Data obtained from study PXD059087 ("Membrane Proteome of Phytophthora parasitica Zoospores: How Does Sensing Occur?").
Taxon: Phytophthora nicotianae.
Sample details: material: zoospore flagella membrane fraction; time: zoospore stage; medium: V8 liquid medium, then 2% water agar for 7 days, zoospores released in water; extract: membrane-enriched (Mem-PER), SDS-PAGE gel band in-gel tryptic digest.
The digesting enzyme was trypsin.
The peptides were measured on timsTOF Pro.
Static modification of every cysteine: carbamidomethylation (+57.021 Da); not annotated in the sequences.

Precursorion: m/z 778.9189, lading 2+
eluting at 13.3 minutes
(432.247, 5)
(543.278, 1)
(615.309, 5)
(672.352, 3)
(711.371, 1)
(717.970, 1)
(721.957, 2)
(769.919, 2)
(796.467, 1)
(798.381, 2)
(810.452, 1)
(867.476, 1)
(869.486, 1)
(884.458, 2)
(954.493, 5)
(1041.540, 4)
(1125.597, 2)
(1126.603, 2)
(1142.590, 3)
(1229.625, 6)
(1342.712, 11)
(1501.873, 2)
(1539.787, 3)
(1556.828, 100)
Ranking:
- TLISTSSGHLQPSTK | confident, 99%
Chemical formula: C66H113N19O24 | Calculated monoisotopic mass: 1555.8206 Da | Share of listed intensity explained: 32% | Backbone bonds with an ion: 9 of 14 | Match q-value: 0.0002 | Precursor neutral mass: 1555.823 Da | Termini: one end was not made by the enzyme
Matched peaks:
y4	432.247
y5-NH3	543.278
y12 2+	615.309
b7-H2O	672.352
p-H2O 2+	769.919
y7	810.452
y8	867.476
b9	884.458
y9	954.493
y10	1041.540
b11	1125.597
b11 isotope	1126.603
y11	1142.590
y12	1229.625
y13	1342.712